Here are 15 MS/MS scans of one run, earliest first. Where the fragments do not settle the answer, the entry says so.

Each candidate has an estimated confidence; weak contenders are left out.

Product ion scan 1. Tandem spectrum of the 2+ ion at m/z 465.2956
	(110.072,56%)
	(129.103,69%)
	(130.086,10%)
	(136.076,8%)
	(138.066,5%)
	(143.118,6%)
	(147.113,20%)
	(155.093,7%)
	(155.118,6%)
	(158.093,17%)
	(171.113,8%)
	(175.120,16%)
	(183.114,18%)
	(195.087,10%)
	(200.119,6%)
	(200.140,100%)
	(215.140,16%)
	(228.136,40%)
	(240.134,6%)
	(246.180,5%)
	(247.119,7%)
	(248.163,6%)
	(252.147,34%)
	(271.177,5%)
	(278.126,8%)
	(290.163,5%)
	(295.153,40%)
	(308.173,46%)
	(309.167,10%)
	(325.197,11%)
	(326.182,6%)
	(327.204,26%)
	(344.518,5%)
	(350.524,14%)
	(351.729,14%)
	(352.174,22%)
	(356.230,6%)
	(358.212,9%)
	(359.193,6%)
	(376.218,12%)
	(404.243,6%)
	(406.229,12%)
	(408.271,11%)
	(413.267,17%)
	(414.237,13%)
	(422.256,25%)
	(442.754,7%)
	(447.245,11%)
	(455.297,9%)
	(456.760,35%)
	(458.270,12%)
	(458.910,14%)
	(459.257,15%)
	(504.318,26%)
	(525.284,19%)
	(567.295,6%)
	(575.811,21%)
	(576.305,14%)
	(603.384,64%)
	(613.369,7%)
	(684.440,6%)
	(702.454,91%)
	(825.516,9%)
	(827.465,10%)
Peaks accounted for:
mz,ion
147.113,y1
248.163,y2
376.218,y3
504.318,y4
603.384,y5
702.454,y6
351.729,y6++
408.271,y7++
228.136,b2
327.204,b3
129.103,y1-H2O
130.086,y1-NH3
358.212,y3-H2O
359.193,y3-NH3
684.440,y6-H2O
200.140,a2
356.230,internal VKQ
455.297,internal VVKQ
Candidate: NLVVKQTK
Certainty: confident, 98%
Source protein: Molybdate-binding periplasmic protein (DEACI_0084, A0A8S0WDQ9); Organism: Acididesulfobacillus acetoxydans; Neutral mass: 928.577 Da

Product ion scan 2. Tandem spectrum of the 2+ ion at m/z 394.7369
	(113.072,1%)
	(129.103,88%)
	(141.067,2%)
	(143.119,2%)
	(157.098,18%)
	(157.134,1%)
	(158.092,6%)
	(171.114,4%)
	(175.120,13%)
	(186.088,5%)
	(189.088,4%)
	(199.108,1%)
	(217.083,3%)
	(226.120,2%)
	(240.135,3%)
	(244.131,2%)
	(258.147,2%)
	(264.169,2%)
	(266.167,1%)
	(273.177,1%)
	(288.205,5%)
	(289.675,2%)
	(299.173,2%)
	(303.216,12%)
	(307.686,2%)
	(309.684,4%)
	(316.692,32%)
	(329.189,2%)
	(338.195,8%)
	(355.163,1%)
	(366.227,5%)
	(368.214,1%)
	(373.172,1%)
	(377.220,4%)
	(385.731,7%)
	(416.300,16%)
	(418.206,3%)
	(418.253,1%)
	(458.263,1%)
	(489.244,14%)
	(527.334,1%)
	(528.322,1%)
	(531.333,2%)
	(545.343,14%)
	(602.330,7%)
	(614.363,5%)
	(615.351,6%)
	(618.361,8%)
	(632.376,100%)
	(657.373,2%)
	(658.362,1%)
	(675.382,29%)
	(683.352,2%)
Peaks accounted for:
mz,ion
175.120,y1
288.205,y2
416.300,y3
545.343,y4
273.177,y4++
632.376,y5
316.692,y5++
366.227,y6++
157.098,b2
244.131,b3
373.172,b4
158.092,y1-NH3
527.334,y4-H2O
528.322,y4-NH3
264.169,y4-H2O++
614.363,y5-H2O
615.351,y5-NH3
307.686,y5-H2O++
226.120,b3-H2O
355.163,b4-H2O
129.103,a2
385.731,p-H2O++
189.088,internal SE-CO
217.083,internal SE
240.135,internal EK-H2O
258.147,internal EK
458.263,internal SEKL
Candidate: GVSEKLR
Certainty: probable, 90%
Source protein: Membrane af1562 transmembrane (DEACI_0571, A0A8S0WE83); Organism: Acididesulfobacillus acetoxydans; Neutral mass: 787.459 Da
Further peaks fit a co-eluting peptide: NAIAGADR/2 at m/z 394.21, with b2 186.088, b3 299.173, y4 418.206, y5 489.244, y6 602.330

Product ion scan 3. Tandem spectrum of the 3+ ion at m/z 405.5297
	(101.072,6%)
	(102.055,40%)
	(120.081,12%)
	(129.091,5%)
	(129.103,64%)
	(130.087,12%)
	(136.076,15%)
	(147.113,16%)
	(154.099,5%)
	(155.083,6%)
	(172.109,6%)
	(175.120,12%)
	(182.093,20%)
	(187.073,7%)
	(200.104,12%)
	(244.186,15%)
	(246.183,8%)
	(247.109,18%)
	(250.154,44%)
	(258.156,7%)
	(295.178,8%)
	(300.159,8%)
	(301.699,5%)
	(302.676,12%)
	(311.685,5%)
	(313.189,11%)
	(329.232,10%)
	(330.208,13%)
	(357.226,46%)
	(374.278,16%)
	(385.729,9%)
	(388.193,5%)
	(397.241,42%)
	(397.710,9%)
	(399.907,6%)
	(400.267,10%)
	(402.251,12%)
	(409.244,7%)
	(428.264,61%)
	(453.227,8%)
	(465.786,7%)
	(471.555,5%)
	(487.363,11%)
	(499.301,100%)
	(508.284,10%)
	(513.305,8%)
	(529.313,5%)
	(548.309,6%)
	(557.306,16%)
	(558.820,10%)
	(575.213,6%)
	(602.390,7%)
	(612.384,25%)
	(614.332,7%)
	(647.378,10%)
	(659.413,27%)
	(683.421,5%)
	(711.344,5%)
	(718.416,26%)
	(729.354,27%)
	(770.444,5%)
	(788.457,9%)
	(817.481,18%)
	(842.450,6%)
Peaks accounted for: -
Candidate: unidentified
Neutral mass: 1213.567 Da

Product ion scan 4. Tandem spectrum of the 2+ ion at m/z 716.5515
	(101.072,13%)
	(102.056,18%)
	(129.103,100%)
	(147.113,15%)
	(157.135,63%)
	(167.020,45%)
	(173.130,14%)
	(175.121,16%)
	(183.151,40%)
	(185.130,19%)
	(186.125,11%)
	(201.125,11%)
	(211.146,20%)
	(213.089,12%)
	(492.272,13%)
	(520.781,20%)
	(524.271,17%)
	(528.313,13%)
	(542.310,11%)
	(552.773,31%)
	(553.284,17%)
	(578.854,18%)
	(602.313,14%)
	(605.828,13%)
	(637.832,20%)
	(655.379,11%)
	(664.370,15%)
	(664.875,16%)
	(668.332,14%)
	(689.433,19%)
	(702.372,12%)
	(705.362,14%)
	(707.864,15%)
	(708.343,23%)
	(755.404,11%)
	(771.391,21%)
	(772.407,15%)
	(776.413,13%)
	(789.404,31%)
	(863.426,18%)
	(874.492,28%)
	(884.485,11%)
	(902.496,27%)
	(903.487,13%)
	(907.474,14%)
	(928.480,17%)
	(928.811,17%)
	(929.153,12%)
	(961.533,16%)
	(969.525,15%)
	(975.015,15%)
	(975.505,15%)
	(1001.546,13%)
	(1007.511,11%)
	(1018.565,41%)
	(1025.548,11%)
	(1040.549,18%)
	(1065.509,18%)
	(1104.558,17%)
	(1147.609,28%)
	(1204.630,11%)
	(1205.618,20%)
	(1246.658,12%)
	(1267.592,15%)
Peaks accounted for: -
Candidate: not identified
Neutral mass: 1431.088 Da

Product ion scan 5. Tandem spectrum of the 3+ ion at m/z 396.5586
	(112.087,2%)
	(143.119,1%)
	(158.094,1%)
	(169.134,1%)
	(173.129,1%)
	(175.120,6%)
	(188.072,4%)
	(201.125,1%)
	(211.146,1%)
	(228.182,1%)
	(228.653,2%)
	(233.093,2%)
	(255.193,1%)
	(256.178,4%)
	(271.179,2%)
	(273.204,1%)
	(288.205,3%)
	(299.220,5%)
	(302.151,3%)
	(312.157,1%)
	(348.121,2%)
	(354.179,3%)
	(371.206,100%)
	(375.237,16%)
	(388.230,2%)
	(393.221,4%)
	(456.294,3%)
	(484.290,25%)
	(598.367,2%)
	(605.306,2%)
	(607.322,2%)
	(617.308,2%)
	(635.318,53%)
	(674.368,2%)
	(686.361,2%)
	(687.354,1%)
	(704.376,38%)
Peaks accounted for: -
Candidate: unidentified
Neutral mass: 1186.654 Da

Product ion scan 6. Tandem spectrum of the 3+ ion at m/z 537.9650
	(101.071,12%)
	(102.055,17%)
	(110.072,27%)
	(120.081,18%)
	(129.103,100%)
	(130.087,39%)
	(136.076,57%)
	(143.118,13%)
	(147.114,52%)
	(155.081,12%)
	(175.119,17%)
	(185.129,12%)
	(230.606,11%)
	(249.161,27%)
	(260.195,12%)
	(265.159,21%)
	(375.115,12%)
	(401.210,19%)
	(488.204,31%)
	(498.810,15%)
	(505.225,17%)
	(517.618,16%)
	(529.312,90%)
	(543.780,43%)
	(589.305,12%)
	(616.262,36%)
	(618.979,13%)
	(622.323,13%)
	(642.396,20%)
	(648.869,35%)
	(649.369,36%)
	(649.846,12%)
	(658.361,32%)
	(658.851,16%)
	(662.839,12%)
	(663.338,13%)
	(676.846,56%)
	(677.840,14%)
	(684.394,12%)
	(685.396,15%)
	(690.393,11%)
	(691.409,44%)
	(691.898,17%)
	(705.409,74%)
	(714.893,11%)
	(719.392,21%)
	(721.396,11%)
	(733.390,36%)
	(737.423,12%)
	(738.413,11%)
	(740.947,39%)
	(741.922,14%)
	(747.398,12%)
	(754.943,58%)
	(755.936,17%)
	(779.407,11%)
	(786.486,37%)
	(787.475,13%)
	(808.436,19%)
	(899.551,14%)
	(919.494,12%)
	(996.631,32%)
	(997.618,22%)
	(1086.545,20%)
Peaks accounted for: -
Candidate: unassigned
Neutral mass: 1610.873 Da

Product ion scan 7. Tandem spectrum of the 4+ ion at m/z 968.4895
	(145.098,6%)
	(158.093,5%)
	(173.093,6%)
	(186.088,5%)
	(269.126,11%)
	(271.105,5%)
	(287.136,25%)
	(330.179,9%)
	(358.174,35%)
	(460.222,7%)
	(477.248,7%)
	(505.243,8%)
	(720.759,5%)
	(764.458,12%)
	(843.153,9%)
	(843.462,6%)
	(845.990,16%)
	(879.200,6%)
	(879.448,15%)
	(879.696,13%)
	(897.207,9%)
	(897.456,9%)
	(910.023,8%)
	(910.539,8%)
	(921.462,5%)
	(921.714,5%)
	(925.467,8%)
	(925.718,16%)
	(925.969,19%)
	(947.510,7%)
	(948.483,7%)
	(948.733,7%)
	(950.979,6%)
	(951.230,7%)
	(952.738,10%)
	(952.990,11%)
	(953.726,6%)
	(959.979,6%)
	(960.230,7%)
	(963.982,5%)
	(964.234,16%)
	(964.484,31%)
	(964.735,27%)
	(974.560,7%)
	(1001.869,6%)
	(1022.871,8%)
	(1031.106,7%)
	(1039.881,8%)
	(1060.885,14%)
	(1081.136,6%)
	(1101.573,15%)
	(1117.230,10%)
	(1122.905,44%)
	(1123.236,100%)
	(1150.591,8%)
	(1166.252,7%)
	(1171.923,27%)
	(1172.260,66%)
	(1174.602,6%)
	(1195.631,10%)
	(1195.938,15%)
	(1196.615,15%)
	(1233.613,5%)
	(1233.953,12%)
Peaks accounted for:
mz,ion
845.990,y15++
910.023,y16++
974.560,y17++
1031.106,y18++
720.759,y19+++
1022.871,y26+++
1060.885,y27+++
1122.905,y29+++
1171.923,y30+++
1233.613,y32+++
925.467,y32++++
173.093,b2
287.136,b3
358.174,b4
505.243,b5
158.093,y1-NH3
269.126,b3-H2O
145.098,a2
330.179,a4
477.248,a5
963.982,p-H2O++++
964.234,p-NH3++++
925.718,y32++++ isotope
925.969,y32++++ 2nd isotope
964.484,p-NH3++++ isotope
964.735,p-NH3++++ 2nd isotope
1123.236,y29+++ isotope
1172.260,y30+++ isotope
1233.953,y32+++ isotope
Candidate: ATNAFGENYM(+15.99)ETHNDVLEKYGK(+42.01)YGLAKPTPANLR
Certainty: unlikely, 10%
Next best: ATNAFGENYM(+15.99)ETHNDVLEK(+42.01)YGKYGLAKPTPANLR [unlikely, 10%]; ATNAFGENYM(+15.99)ETHNDVLEKYGKYGLAK(+42.01)PTPANLR [unlikely, 10%]
Positional isomers that this scan does not fully resolve.
Neutral mass: 3869.929 Da

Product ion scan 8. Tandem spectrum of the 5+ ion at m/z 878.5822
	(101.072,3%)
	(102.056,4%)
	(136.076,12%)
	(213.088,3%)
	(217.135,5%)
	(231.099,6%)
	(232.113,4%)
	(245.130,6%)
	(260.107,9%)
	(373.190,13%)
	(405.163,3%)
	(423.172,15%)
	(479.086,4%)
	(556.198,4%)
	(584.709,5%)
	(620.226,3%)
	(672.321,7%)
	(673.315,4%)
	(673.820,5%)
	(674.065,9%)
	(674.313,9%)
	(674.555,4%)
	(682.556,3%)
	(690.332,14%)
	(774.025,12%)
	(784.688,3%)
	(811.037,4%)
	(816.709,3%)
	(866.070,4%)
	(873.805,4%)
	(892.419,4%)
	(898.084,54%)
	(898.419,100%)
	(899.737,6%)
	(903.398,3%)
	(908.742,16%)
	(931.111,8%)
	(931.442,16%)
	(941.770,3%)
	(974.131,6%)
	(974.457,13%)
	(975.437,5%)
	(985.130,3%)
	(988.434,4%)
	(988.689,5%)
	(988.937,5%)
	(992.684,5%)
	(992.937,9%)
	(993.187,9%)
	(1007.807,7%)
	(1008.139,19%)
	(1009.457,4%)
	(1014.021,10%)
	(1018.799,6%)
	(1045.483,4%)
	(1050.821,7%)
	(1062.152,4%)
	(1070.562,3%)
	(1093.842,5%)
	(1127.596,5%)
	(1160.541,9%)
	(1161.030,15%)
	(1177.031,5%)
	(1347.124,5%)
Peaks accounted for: -
Candidate: no confident match
Neutral mass: 4387.875 Da

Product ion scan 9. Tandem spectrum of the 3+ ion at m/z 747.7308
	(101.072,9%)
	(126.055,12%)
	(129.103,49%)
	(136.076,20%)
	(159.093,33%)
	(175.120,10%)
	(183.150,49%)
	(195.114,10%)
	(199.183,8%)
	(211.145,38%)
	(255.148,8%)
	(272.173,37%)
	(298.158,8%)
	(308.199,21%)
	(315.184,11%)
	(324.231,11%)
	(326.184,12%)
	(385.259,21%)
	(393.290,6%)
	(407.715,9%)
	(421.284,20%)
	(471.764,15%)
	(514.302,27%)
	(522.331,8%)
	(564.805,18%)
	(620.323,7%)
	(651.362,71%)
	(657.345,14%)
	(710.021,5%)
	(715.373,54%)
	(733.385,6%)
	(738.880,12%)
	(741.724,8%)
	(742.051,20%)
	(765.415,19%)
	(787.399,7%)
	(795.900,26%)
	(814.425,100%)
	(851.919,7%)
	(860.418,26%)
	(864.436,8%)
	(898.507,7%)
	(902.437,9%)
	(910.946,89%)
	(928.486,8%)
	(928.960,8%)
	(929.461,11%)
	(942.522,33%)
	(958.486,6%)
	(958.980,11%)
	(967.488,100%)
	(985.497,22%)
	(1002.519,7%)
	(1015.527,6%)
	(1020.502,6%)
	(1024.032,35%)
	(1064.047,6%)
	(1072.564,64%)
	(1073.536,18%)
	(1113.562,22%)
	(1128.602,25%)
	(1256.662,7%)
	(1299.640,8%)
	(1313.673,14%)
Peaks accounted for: -
Candidate: none found
Neutral mass: 2240.171 Da

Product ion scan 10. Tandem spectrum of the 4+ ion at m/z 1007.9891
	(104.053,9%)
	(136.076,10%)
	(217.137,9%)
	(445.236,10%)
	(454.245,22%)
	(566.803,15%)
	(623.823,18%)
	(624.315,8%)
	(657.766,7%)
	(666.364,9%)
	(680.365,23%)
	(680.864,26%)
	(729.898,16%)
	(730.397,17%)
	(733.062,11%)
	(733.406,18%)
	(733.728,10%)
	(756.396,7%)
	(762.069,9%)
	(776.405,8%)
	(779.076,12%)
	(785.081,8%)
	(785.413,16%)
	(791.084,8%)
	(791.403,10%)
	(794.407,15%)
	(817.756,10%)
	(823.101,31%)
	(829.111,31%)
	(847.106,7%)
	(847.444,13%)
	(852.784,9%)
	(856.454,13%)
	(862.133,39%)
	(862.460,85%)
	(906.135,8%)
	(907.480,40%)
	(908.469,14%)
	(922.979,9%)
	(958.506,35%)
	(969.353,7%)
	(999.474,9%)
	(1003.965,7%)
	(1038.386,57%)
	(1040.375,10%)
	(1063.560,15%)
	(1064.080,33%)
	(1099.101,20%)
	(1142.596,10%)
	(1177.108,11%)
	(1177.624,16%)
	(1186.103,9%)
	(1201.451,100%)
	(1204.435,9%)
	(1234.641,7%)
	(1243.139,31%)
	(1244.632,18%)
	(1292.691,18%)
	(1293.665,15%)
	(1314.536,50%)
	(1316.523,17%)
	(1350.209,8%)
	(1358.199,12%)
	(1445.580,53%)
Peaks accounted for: -
Candidate: unassigned
Neutral mass: 4027.927 Da

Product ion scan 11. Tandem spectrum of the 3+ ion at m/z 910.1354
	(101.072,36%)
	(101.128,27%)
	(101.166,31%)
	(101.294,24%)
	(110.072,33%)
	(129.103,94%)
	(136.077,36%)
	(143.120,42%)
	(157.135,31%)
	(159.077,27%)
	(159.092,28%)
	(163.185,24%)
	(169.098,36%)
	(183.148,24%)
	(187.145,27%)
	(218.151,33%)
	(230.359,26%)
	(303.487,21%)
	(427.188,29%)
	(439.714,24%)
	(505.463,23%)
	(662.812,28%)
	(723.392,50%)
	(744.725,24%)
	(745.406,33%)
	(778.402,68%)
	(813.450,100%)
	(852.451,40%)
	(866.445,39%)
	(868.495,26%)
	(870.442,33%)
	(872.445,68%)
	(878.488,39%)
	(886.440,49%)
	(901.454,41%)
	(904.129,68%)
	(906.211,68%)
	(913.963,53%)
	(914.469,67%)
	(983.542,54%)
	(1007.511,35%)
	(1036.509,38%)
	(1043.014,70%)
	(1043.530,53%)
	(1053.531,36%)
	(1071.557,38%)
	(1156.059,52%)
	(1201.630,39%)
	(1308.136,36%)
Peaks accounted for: -
Candidate: no reliable match
Neutral mass: 2727.384 Da

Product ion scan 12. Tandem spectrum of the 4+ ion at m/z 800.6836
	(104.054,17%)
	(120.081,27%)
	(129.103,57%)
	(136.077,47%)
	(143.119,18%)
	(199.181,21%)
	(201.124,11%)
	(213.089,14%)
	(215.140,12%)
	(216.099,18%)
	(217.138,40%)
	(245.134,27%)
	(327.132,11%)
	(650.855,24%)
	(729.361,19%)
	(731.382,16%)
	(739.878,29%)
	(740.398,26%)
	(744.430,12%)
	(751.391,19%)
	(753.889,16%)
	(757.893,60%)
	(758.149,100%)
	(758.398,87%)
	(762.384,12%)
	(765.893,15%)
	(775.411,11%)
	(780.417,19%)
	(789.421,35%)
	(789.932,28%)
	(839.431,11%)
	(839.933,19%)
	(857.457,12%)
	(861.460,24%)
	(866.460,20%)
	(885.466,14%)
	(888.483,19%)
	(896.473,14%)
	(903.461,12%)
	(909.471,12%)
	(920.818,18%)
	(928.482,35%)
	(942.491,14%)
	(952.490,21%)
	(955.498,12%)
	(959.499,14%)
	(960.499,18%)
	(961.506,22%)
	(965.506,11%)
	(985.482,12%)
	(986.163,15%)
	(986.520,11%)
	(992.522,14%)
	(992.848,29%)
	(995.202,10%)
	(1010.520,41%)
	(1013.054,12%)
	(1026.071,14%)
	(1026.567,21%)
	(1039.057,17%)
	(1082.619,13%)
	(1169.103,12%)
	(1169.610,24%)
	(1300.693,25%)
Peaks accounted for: -
Candidate: unknown
Neutral mass: 3198.705 Da

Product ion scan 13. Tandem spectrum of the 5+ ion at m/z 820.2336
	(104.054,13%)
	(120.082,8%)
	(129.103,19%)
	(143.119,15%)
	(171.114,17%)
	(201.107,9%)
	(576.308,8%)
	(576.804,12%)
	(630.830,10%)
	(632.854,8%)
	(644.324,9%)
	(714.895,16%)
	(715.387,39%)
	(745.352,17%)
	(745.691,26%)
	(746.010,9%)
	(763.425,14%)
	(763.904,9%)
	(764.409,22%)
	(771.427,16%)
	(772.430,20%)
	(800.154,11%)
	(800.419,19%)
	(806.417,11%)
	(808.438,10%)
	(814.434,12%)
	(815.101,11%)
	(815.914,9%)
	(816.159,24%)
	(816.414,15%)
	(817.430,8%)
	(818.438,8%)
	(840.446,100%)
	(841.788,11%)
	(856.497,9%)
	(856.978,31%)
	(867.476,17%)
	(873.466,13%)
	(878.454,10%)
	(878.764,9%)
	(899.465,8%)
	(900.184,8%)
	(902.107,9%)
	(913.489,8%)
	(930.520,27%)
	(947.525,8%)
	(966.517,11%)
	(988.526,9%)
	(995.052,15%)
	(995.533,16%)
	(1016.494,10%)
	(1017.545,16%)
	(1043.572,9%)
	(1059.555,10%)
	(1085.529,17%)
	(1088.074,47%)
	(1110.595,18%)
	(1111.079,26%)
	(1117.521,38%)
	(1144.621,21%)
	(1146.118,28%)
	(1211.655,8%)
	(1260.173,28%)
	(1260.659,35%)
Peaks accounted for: -
Candidate: unidentified
Neutral mass: 4096.132 Da

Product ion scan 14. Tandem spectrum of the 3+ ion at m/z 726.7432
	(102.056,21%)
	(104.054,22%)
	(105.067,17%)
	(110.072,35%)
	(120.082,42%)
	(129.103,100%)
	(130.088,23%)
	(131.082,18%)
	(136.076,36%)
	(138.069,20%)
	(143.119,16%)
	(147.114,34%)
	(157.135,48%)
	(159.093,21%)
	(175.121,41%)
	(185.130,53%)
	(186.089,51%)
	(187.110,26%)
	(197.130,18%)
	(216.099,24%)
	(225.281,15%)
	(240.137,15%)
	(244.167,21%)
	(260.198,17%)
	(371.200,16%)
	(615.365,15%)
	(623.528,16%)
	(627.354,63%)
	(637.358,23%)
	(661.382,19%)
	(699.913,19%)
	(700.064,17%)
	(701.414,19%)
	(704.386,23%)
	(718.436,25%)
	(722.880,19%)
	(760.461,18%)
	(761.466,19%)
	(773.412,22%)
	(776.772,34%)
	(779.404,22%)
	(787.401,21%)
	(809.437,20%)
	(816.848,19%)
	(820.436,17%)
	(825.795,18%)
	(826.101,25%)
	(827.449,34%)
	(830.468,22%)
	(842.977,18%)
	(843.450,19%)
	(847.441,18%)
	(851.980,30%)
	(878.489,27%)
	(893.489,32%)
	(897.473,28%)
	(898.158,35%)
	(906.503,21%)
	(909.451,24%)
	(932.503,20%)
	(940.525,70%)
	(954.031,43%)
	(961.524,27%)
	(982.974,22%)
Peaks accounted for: -
Candidate: unassigned
Neutral mass: 2177.208 Da

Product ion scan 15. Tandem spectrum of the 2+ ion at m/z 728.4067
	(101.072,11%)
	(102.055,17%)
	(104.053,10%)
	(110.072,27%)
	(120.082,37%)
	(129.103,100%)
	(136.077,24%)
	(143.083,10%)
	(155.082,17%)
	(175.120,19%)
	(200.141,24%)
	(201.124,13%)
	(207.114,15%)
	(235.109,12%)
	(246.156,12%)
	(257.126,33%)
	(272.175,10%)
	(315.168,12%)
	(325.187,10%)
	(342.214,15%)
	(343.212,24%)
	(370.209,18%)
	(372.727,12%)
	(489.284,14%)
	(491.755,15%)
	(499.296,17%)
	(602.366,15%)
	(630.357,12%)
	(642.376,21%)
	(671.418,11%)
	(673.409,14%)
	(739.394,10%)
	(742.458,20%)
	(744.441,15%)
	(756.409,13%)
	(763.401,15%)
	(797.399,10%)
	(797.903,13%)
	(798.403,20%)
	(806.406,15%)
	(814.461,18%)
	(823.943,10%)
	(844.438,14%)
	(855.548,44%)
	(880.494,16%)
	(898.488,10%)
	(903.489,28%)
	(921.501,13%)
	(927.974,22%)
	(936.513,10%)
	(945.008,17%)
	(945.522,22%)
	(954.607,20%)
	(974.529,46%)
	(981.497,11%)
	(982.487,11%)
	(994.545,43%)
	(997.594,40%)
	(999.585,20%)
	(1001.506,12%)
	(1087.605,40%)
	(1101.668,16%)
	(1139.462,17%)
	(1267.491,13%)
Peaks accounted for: -
Candidate: no reliable match
Neutral mass: 1454.799 Da

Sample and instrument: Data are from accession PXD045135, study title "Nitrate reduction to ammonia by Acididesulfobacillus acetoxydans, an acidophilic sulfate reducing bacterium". Taxon: Acididesulfobacillus acetoxydans. Cells sonicated, proteins reduced, alkylated, captured by protein aggregation capture, trypsin digested, C8 cleanup; nanoLC EASY-nLC1000 C18 50 min gradient, Orbitrap Exploris 480 DDA, MaxQuant LFQ. Sample details: strain: DSM 29876; material: cells; medium: anoxic basal medium with glycerol and yeast extract; time: mid-exponential phase; treatment: sulfate as electron acceptor (20 mM sulfate). Enzyme: trypsin. Acquisition details: instrument Orbitrap Exploris 480, fragmentation HCD.